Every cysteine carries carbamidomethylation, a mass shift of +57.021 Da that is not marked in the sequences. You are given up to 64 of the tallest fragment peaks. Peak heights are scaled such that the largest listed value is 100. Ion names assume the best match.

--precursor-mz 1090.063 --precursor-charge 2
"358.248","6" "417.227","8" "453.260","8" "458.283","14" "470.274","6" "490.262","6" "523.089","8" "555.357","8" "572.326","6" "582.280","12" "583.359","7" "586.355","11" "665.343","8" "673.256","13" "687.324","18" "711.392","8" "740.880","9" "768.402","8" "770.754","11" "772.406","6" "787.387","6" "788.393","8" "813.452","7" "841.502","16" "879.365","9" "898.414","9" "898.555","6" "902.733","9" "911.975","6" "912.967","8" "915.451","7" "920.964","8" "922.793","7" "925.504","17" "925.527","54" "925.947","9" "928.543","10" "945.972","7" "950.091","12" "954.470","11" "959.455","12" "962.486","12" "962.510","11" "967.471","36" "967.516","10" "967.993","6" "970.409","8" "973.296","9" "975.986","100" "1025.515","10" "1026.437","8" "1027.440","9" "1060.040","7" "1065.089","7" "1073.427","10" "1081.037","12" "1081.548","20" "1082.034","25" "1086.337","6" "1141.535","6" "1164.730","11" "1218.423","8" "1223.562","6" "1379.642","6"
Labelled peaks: 915.451: y8, 711.392: b6, 925.527: b8 +TL, 911.975: b16²⁺, 975.986: b17²⁺ +Q, 898.414: y8-NH3, 1025.515: y9-H2O, 788.393: b14-H2O²⁺, 967.471: b17-NH3²⁺, 1081.037: prec-H2O²⁺, 1081.548: prec-NH3²⁺, 1082.034: prec-NH3²⁺ isotope
Call: NAQRIQTLPNQNQSQTQPL
Confidence in the match: 90%
Mods: none; Calculated mass: 2178.1141 Da; Bonds covered: 5 of 18; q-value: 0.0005; Protein: Cell division cycle and apoptosis regulator protein 1 (CCAR1, Q8IX12); Protein positions: 201-219; Protein's organism: Homo sapiens; Order not fixed by the main ion series: N1-Q6, T7-L8, P9-Q11, N12-T16, P18-L19

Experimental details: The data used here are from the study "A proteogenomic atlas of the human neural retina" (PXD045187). Sample organism: Homo sapiens. Experimental condition: material: neural retina; clinical group: healthy (no visual impairment). Protease for the digest: chymotrypsin. The mass spectrometer used for acquisition was timsTOF Pro 2.